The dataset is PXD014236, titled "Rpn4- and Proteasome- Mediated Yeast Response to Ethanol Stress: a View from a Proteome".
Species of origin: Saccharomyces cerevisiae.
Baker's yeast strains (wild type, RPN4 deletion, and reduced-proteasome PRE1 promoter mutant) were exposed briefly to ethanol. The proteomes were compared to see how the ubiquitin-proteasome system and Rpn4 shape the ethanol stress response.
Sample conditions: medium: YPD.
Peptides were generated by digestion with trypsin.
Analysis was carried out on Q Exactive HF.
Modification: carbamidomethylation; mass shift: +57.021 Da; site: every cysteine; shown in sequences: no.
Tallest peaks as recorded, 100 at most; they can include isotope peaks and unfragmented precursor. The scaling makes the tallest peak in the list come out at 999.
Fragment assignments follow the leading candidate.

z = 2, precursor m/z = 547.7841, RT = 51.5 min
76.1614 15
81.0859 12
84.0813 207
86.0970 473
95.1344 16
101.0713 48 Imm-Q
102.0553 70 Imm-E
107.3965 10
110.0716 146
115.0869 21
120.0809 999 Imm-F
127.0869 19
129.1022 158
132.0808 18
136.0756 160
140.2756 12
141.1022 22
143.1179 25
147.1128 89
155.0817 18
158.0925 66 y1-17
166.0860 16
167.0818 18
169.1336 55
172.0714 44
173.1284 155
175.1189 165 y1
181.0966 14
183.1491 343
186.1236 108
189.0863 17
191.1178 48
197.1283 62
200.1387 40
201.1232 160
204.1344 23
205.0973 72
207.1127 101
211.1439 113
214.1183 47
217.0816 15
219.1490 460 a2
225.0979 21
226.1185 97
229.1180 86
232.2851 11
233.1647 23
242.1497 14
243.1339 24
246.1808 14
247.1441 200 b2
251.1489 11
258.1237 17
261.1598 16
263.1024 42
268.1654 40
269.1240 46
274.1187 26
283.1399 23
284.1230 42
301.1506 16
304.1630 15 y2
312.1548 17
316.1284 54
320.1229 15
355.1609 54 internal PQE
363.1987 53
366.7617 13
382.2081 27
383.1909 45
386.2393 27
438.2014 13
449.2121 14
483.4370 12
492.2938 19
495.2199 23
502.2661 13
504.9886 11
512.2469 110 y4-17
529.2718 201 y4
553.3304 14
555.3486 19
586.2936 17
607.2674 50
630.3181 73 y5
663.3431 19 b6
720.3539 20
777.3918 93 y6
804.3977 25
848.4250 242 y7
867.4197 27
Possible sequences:
#1 FVAFTPQER (prob. 99%)
Mods: none
Elemental formula: C51H75N13O14
Monoisotopic mass: 1093.5556 Da
Precursor mass error: -1.8 ppm
Explained intensity: 42%
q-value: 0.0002
From protein: Ribosome-associated molecular chaperone SSB2 (SSB2, P40150)
Position in protein: 43-51
Protein's organism: Saccharomyces cerevisiae
Neutral mass: 1093.554 Da
Specificity: one end was not made by the enzyme
Order not shown by the fragments: F1-V2